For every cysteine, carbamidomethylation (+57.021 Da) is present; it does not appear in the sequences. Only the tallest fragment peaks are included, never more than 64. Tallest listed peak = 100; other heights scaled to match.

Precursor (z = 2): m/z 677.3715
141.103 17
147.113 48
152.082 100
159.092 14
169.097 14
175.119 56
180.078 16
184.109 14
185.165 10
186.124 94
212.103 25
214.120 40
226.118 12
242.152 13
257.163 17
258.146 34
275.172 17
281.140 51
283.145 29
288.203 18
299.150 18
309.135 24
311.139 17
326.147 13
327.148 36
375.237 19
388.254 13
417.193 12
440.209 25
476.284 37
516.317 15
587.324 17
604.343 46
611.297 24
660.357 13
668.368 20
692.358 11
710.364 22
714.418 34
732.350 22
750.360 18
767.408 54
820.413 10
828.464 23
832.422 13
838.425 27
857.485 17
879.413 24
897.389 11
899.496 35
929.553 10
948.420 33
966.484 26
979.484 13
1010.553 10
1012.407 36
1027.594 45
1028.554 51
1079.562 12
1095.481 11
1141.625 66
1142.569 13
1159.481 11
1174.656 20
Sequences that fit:
1. (+42.01)-HFGINVQQLQK | 0.80
2. anything else | 0.20
Precursor neutral mass: 1352.728 Da
Peak assignments: y_1 at 147.113 | y_2 at 275.172 | y_3 at 388.254 | y_4 at 516.317 | y_7 at 857.485 | y_9 at 1027.594 | y_10 at 1174.656 | b_1 at 180.078 | b_2 at 327.148 | b_5 at 611.297 | b_6 at 710.364 | b_7 at 838.425 | b_8 at 966.484 | b_9 at 1079.562 | y_2-H2O at 257.163 | y_2-NH3 at 258.146 | b_2-H2O at 309.135 | b_6-H2O at 692.358 | b_7-H2O at 820.413 | a_1 at 152.082 | a_2 at 299.150 | precursor-H2O^2+ at 668.368

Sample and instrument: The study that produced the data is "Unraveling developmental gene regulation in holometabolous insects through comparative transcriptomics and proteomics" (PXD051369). Species of origin: Bombyx mori. enzyme=trypsin. Spectra were acquired by HCD fragmentation; the instrument was Orbitrap Exploris 480.